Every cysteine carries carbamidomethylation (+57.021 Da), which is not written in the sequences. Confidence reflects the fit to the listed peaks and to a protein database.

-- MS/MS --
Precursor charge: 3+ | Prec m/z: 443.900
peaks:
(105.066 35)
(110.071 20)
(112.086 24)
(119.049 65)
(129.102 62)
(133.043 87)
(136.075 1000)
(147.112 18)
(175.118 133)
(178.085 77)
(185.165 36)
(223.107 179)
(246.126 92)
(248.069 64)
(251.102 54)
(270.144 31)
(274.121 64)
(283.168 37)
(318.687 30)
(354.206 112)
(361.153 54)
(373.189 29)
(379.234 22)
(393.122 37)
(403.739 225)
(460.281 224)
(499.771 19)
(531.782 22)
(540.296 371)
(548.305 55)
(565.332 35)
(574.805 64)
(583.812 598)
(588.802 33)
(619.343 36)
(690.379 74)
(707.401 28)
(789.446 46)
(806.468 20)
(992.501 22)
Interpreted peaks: {"175.118": "y1", "565.332": "y4", "283.168": "y4 2+", "318.687": "y5 2+", "707.401": "y6", "354.206": "y6 2+", "806.468": "y7", "403.739": "y7 2+", "460.281": "y8 2+", "540.296": "y9 2+", "583.812": "y10 2+", "251.102": "b2", "548.305": "y4-NH3", "619.343": "y5-NH3", "690.379": "y6-NH3", "789.446": "y7-NH3", "531.782": "y9-NH3 2+", "574.805": "y10-H2O 2+", "393.122": "b3-H2O", "223.107": "a2", "246.126": "CL-CO internal", "248.069": "SC internal", "274.121": "CL internal", "361.153": "SCL internal", "373.189": "CLV internal", "110.071": "imm H", "112.086": "imm R-NH3", "133.043": "imm C(cam)", "136.075": "imm Y"}
Sequence: YSCLVAAPHRR
Match probability: 99%
Other contenders: none
Modifications: only the fixed ones
Molecular formula: C57H92N20O15S
Calculated mass: 1328.6772 Da
Matched intensity: 90%
Neutral mass: 1328.678 Da

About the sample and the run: Sample source (organism): Mus musculus. Recorded for this sample: strain: E14TG2a embryonic stem cells; material: nuclear extract; genotype: control (no tagged E2F6); treatment: anti-HA immunoprecipitation. Analysis was carried out on Q Exactive Plus.